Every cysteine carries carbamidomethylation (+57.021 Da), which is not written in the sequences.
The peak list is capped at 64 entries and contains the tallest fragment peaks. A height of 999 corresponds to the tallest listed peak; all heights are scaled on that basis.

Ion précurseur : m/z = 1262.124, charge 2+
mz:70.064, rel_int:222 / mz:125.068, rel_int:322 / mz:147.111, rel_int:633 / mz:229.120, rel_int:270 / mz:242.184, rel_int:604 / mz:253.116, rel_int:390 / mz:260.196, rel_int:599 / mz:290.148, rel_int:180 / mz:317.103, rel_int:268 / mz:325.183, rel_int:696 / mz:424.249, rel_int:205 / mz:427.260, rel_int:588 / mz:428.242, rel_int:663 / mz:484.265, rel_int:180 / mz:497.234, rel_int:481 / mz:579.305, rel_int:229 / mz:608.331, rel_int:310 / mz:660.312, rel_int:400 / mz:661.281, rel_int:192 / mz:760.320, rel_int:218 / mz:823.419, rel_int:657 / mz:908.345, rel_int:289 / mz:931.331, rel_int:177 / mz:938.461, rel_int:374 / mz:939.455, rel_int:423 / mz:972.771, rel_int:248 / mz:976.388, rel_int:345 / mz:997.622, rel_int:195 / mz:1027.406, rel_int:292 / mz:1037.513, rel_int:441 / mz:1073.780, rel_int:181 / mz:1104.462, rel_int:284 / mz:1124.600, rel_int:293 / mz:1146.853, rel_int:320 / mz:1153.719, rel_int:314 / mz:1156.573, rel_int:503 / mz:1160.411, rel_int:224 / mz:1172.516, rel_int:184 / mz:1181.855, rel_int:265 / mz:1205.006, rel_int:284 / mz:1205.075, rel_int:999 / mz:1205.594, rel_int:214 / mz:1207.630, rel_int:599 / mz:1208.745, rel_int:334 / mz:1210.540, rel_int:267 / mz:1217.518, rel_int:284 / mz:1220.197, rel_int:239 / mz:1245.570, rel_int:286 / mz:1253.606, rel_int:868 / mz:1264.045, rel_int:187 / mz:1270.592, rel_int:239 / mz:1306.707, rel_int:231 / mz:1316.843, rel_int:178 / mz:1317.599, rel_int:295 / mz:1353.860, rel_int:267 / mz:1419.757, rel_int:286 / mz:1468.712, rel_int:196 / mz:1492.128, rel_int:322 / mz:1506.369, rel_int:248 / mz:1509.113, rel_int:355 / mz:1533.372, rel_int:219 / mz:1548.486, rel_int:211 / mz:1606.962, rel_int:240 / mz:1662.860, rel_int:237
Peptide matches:
1. NPIGDYSNDQLVGLVDSQYQGLK (0.99)
PTMs: none; Molecular formula: C110H171N29O39; Protein: Lipoprotein (HFX_1766, I3R5G1); Location: 115-137; Protein's organism: Haloferax mediterranei; Neutral mass: 2522.233 Da; Residues whose order the peaks leave open: G4-D5, Y6-N8, G13-L14, S17-Q18, Y19-G21
Fragment matches:
y22^2+ 1205.075
precursor-NH3^2+ 1253.606
b3 325.183
y4-NH3 428.242
y7 823.419
y1 147.111
y2-H2O 242.184
y2 260.196
y11 1207.630
y21^2+ 1156.573
b5 497.234
y9 1037.513
y8 M+1 939.455
y8 938.461
b9 976.388
y5 608.331
y13 1419.757
b11 1217.518
b10 1104.462
y15 1662.860
y12 1306.707
imm(P) 70.064
b14-H2O 1468.712

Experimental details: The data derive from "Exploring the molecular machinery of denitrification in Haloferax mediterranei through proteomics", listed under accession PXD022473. The sample originates from Haloferax mediterranei ATCC 33500. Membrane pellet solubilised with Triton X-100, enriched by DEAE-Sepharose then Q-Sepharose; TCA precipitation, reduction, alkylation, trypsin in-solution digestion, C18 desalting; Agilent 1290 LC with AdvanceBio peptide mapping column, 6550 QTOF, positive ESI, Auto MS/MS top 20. Sample details: strain: R-4 (ATCC 33500); material: membrane fraction (detergent micelles); genotype: wild type; treatment: anaerobic with 50 mM nitrate (denitrifying); time: 6 days anaerobic incubation; medium: 20% salt water with 0.5% yeast extract; extract: Triton X-100 solubilised membrane proteins; method: reversed-phase peptide LC, positive ESI QTOF, Auto MS/MS. Cleaved with trypsin. Fragmentation type: CID.